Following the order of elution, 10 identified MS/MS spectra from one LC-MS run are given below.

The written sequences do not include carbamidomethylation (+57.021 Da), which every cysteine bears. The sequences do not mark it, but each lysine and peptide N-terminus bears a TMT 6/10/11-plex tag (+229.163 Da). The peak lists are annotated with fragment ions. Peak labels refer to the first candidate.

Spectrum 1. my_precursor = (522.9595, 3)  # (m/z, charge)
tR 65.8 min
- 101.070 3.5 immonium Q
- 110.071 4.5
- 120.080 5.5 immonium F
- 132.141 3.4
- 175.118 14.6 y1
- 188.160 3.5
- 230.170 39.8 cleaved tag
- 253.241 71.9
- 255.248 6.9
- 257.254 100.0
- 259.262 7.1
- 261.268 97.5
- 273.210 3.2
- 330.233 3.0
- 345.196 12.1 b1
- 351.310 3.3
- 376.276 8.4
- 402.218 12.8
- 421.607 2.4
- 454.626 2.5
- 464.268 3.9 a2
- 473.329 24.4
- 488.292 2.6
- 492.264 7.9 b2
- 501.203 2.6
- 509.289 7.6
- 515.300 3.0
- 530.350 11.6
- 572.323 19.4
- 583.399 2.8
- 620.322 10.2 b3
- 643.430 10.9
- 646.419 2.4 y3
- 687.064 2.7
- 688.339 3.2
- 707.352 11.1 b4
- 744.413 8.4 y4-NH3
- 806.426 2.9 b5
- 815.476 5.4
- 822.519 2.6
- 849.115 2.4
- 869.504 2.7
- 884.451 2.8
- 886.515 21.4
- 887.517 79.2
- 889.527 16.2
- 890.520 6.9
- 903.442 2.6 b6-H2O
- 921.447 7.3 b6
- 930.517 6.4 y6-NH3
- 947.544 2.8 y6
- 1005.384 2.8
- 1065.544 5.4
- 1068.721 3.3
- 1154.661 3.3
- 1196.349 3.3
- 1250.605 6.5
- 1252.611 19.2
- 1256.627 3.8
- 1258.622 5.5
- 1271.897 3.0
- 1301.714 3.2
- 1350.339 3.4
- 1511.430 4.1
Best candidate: DFQSVDNKR [high]

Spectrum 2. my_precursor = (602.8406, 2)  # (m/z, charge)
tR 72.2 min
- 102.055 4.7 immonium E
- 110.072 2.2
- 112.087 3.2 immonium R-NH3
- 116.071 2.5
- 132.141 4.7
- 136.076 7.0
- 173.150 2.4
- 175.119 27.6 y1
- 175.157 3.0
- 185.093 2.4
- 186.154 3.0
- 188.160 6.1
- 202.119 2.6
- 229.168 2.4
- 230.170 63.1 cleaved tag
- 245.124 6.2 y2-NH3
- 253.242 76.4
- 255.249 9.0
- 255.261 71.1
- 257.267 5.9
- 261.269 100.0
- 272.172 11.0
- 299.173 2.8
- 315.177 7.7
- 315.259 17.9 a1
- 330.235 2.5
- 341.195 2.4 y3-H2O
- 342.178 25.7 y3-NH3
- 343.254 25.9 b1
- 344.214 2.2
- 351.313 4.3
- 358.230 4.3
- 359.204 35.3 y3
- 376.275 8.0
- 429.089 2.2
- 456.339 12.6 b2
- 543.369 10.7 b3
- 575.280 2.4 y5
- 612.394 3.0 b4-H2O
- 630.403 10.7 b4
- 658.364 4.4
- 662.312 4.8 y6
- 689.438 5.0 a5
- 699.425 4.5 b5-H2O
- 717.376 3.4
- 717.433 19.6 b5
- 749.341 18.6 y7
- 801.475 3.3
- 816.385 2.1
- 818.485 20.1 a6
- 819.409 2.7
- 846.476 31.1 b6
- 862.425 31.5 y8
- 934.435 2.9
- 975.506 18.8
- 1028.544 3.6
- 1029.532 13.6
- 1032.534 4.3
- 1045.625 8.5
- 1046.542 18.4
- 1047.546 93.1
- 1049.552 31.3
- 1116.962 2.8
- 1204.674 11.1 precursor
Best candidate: LLSSSEPSR [very high]

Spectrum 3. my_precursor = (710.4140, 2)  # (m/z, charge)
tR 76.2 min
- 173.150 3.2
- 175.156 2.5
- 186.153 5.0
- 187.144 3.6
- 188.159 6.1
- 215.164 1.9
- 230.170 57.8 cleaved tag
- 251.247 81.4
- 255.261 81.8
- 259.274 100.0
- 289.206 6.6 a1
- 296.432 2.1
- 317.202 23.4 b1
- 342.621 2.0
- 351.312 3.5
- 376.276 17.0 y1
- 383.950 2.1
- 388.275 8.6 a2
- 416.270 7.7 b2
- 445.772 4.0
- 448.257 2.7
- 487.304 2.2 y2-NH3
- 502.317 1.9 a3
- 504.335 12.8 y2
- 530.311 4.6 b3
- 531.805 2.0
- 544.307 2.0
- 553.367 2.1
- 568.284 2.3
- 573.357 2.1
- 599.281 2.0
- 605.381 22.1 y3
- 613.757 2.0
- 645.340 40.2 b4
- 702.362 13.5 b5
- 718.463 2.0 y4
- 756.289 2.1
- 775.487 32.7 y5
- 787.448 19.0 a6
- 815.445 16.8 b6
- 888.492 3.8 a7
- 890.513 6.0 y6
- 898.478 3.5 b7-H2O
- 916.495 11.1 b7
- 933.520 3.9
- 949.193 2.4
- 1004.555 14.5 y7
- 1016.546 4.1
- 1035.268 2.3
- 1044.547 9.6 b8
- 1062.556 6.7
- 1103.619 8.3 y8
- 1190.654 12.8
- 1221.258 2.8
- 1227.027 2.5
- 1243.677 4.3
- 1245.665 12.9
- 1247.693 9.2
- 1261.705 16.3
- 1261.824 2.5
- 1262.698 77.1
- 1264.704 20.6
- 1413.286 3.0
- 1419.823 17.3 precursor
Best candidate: SVNDGLTQK [very high]

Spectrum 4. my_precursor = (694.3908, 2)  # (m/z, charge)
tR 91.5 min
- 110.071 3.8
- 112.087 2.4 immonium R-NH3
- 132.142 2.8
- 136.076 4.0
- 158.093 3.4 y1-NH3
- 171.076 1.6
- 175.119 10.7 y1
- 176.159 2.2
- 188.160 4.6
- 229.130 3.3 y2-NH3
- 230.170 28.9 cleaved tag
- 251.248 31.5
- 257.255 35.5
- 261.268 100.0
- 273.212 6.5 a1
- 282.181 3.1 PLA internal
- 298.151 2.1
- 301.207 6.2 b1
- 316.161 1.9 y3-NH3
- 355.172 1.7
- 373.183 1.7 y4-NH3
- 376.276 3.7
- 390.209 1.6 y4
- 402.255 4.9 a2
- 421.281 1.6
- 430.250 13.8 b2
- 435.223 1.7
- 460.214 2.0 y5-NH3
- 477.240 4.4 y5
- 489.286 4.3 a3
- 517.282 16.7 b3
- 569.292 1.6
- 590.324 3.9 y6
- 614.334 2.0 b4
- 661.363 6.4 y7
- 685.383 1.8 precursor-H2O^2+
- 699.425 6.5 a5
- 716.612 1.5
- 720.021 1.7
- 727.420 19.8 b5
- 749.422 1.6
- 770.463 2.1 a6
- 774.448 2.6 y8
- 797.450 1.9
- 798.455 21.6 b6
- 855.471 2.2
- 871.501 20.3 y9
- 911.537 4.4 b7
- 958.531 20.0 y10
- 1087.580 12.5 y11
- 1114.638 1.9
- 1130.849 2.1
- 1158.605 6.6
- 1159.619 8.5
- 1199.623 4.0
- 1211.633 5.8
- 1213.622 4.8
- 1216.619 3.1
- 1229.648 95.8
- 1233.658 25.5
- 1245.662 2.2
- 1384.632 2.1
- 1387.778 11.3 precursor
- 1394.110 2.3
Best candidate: AESPLALSGSAR [very high]

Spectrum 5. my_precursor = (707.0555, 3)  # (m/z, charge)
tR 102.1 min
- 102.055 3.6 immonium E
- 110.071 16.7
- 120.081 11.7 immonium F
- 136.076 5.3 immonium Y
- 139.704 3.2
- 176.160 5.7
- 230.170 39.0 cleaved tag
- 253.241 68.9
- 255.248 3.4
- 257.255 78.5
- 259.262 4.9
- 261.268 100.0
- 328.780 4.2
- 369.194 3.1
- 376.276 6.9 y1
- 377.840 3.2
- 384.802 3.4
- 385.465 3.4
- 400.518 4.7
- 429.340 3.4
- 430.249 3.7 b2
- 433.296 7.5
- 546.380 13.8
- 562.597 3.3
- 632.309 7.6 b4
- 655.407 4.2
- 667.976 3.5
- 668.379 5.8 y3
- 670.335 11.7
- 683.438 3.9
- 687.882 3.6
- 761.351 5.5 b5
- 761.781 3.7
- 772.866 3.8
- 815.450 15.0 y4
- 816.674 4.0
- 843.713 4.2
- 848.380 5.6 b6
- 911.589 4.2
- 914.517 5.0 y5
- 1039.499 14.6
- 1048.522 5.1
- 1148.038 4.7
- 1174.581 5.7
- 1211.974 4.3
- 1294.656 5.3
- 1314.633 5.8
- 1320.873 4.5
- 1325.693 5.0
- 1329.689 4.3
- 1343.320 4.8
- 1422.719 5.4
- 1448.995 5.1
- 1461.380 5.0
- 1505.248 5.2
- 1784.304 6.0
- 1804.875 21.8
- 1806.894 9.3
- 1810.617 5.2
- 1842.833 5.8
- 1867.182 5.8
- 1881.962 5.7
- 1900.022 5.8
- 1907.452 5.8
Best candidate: AESDESKVFYEK [high]

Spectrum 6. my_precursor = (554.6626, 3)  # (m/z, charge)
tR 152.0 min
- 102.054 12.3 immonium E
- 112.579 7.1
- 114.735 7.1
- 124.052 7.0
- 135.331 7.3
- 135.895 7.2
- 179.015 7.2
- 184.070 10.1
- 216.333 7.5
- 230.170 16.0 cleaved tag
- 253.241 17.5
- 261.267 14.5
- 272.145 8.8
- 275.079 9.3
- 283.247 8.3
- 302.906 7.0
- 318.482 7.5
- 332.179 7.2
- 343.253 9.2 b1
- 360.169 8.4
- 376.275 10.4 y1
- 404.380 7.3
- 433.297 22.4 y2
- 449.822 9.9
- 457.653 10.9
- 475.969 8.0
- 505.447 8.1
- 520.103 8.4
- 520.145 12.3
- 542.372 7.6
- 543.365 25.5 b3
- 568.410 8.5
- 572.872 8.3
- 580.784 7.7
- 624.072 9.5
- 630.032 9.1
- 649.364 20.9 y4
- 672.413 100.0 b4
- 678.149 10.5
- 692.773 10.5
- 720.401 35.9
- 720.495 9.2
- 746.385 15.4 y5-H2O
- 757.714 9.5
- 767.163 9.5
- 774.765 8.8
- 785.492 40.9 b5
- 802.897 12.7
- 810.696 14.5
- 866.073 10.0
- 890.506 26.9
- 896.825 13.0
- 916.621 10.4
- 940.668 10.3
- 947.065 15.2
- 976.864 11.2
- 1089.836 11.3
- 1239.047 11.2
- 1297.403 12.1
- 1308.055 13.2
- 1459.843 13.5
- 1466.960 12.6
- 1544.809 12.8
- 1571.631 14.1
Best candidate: ITVELLDSEGK [very high]

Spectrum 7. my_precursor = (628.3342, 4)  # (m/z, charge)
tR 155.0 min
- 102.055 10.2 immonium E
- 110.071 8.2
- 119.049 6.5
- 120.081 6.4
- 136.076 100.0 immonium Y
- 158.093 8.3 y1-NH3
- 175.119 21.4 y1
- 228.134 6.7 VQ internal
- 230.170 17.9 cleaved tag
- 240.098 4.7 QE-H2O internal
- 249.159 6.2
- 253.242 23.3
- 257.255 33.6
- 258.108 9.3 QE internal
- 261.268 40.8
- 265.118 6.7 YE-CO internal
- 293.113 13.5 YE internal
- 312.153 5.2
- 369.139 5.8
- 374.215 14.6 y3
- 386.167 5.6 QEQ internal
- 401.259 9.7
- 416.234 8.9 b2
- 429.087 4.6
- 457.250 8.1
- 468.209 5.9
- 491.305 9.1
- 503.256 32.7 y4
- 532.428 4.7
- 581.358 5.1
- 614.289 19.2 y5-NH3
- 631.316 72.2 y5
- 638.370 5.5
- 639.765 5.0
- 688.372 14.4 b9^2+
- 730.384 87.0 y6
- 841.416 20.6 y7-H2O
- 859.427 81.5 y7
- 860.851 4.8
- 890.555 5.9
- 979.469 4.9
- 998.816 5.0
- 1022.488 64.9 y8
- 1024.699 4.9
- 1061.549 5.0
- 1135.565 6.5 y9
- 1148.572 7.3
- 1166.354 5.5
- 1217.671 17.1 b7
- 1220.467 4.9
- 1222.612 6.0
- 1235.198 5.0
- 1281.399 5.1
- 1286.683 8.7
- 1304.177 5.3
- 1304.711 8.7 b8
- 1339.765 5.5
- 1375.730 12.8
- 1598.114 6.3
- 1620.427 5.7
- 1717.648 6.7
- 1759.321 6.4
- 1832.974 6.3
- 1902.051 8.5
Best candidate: ADKDSLESALYEVQEQAR [very high]

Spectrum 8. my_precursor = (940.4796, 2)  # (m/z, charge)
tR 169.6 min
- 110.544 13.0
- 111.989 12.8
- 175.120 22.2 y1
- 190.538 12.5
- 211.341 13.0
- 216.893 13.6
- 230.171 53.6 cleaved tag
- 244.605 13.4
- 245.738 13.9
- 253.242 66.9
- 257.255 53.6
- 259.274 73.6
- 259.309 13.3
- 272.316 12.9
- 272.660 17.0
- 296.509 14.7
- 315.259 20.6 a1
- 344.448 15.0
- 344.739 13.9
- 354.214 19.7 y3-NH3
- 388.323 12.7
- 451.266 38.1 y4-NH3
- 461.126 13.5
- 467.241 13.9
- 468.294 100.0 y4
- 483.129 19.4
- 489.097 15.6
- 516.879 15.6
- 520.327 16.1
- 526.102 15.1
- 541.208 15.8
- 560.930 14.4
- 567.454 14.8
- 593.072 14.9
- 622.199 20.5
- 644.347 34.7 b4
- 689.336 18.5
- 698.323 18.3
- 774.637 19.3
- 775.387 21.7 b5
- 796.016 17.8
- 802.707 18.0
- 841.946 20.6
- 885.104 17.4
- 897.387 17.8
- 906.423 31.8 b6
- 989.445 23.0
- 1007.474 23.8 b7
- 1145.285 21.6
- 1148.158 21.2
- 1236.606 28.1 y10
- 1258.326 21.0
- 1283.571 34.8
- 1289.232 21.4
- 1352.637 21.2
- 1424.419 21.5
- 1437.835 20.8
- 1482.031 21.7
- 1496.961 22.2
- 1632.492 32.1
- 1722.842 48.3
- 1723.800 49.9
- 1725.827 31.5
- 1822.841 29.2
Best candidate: LADDMMTIYEPPVR [high]

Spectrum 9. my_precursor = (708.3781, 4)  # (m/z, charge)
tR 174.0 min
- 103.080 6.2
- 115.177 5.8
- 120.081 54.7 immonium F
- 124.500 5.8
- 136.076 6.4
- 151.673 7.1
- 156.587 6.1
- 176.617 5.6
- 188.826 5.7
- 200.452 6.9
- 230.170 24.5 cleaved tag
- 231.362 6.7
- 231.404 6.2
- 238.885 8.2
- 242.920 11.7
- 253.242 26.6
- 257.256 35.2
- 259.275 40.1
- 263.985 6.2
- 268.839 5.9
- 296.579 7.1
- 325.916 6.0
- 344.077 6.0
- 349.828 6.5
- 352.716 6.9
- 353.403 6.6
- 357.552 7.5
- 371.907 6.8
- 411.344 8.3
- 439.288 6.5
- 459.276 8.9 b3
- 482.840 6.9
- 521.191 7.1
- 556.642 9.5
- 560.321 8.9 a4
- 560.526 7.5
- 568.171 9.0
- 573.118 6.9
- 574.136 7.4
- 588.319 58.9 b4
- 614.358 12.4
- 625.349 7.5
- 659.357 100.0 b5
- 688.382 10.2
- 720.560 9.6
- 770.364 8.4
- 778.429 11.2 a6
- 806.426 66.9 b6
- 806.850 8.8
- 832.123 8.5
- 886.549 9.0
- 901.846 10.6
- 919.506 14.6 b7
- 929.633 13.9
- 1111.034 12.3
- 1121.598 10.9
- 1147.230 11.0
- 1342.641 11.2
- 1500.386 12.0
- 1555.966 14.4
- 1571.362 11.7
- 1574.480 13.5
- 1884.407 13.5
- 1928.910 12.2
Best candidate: SAAEAFLEGDDGVFVDMNKK [high]

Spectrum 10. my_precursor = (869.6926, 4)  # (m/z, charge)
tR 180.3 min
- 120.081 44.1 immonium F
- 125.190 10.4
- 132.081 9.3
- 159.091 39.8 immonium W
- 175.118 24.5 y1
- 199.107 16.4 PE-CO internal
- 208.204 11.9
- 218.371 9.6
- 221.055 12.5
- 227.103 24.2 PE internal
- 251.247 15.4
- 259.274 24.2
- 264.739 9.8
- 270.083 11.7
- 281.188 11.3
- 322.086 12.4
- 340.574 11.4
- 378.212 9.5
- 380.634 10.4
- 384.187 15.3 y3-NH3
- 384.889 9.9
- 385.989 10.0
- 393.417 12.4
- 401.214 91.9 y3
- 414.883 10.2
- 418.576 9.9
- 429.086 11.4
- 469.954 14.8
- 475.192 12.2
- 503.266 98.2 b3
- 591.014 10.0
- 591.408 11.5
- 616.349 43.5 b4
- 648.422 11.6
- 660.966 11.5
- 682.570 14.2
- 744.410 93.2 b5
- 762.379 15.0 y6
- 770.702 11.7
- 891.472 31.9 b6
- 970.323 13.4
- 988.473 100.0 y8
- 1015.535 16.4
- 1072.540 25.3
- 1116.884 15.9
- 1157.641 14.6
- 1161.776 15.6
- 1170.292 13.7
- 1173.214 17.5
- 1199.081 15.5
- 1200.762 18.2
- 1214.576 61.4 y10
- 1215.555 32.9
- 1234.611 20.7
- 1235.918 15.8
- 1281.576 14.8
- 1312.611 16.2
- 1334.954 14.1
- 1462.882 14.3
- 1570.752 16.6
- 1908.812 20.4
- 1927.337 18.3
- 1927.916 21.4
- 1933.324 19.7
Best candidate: GTDIQFPVGAIHRDPELWPEPEVFDPER [high]

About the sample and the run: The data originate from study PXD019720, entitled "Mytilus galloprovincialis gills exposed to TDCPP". The sample derives from Mytilus galloprovincialis. Conditions of this sample: run type: fraction series; material: gills; mixed conditions: control, solvent control (acetone) and TDCPP 10 µg/L at 7 and 28 days; extract: high pH reversed-phase peptide fraction; fraction: fraction 4. Proteins were digested with trypsin. Acquired on LTQ Orbitrap Elite.